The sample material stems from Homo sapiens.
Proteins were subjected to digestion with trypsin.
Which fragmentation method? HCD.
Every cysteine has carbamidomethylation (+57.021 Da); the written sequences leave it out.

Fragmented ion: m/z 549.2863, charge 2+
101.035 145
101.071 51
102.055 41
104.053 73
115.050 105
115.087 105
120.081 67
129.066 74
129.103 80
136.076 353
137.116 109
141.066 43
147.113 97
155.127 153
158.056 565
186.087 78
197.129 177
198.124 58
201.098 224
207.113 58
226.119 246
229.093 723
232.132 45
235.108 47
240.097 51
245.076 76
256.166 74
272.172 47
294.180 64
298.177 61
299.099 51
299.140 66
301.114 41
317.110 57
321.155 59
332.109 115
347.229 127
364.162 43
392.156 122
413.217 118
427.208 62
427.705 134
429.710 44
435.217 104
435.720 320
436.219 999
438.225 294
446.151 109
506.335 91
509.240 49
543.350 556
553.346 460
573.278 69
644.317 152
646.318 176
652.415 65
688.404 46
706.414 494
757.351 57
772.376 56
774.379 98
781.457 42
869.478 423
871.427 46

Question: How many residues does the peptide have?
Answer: It contains 10 residues.

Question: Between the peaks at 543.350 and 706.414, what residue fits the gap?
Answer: Observed 163.064, residue mass 163.063, matched to tyrosine (Y).

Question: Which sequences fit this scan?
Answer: [Carbamyl]-GGAYYPVTVK
Conf.: 0.99

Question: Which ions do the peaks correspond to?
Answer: b1 at 101.035, y1-H2O at 129.103, imm. Y at 136.076, y1 at 147.113, b2 at 158.056, a3 at 201.098, b3 at 229.093, PVT internal at 298.177, y3 at 347.229, a4 at 364.162, b4 at 392.156, y5 at 543.350, y6-H2O at 688.404, y6 at 706.414, y7 at 869.478

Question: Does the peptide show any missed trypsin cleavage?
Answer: No site was missed.

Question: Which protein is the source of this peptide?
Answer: Methylcrotonoyl-CoA carboxylase beta chain, mitochondrial (MCCC2, Q9HCC0), residues 142 to 151.

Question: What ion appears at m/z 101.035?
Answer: The identity of the m/z 101.035 peak is b1: the first residue (G), charge 1+.

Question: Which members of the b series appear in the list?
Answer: b1, b2, b3 and b4.